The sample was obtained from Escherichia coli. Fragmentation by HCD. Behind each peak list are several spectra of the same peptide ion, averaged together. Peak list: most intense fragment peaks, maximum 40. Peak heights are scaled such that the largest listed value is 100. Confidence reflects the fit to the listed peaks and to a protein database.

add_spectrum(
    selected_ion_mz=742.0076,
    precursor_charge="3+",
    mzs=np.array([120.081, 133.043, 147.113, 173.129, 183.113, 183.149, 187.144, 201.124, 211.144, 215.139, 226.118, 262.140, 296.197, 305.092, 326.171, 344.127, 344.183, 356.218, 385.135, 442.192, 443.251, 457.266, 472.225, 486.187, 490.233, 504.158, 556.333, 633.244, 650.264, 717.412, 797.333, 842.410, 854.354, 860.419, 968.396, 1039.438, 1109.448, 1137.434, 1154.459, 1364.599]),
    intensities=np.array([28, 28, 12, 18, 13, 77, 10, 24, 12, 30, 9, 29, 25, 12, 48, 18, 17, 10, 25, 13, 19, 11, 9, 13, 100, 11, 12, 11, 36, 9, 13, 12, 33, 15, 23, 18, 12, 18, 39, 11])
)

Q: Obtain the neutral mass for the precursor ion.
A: By the relation M = (m/z − 1.00728) × 3, M is 2223.001 Da.

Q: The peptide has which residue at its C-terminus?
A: Lysine (K).

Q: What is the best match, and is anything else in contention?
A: VTLELSGC(cam)PIDANGFC(cam)PMDK
Match probability: 99%

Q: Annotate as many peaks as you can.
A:
| m/z | ion |
|---|---|
| 120.081 | imm F |
| 133.043 | imm C(cam) |
| 147.113 | y1 |
| 173.129 | a2 |
| 183.113 | b2-H2O |
| 183.149 | internal-PI-CO |
| 187.144 | internal-TL-CO |
| 201.124 | b2 |
| 211.144 | internal-PI |
| 215.139 | internal-TL |
| 262.140 | y2 |
| 296.197 | b3-H2O |
| 305.092 | internal-SGC(cam) |
| 326.171 | internal-PID |
| 344.127 | internal-PMD |
| 344.183 | internal-TLE |
| 356.218 | internal-LEL |
| 443.251 | b4 |
| 457.266 | internal-TLEL |
| 472.225 | y4-H2O |
| 490.233 | y4 |
| 504.158 | internal-C(cam)PMD |
| 556.333 | b5 |
| 650.264 | y5 |
| 797.333 | y6 |
| 842.410 | b8-H2O |
| 854.354 | y7 |
| 860.419 | b8 |
| 968.396 | y8 |
| 1039.438 | y9 |
| 1137.434 | y10-NH3 |
| 1154.459 | y10 |
| 1364.599 | y12 |

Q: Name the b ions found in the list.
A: b2, b4, b5 and b8.